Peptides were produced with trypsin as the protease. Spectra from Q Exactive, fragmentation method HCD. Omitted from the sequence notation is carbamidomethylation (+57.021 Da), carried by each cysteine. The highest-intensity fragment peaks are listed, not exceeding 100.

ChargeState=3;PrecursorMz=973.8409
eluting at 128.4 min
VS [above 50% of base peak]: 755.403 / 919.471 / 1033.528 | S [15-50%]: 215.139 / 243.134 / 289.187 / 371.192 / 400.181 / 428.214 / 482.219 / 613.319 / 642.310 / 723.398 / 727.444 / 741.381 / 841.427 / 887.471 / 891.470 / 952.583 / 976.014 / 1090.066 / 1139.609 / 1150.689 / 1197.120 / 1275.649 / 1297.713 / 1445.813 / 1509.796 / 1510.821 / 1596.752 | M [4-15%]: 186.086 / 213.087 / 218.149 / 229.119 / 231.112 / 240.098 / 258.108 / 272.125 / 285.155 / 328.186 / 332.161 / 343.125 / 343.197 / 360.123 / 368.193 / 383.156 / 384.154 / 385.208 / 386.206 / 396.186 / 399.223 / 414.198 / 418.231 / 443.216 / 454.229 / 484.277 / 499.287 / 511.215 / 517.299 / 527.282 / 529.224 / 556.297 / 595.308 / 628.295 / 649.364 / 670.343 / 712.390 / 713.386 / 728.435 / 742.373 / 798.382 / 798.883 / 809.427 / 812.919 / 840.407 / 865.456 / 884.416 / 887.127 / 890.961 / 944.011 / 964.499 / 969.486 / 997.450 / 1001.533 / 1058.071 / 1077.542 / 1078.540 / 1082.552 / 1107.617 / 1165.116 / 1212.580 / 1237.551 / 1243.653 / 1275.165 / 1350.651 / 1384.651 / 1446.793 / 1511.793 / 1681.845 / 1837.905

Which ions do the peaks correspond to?
internal-QG = 186.086 | internal-DP = 213.087 | a2 = 215.139 | y2 = 218.149 | internal-ID = 229.119 | internal-EQ-H2O = 240.098 | b2 = 243.134 | internal-EQ = 258.108 | internal-GVD = 272.125 | internal-QGV = 285.155 | y3 = 289.187 | internal-DVI = 328.186 | a3 = 343.197 | internal-PDM[Oxidation] = 360.123 | b3 = 371.192 | internal-DLGV = 385.208 | internal-IDLG = 399.223 | internal-QGVD = 400.181 | internal-EQGV = 414.198 | y4 = 418.231 | b4 = 428.214 | internal-DVID = 443.216 | y5-H2O = 499.287 | y5 = 517.299 | b5 = 527.282 | b6 = 642.310 | y12++ = 649.364 | a7 = 713.386 | b7 = 741.381 | y14++ = 755.403 | y16-CH4SO++ = 809.427 | y15++ = 812.919 | y16++ = 841.427 | y18-CH4SO++ = 887.471 | y17++ = 890.961 | y17++ isotope = 891.470 | y18++ = 919.471 | y19-CH4SO++ = 944.011 | y9 = 952.583 | b9 = 969.486 | y19++ = 976.014 | y20-CH4SO++ = 1001.533 | y20++ = 1033.528 | y21-CH4SO++ = 1058.071 | y21++ = 1090.066 | y11 = 1150.689 | y23-CH4SO++ = 1165.116 | y23++ = 1197.120 | y25++ = 1275.165 | y12 = 1297.713 | y14 = 1509.796 | y16 = 1681.845

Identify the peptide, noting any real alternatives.
IEQGVDVIDLGVGDPDM[Oxidation]PTPKPIVEAAK, confident

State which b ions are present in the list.
b2, b3, b4, b5, b6, b7 and b9.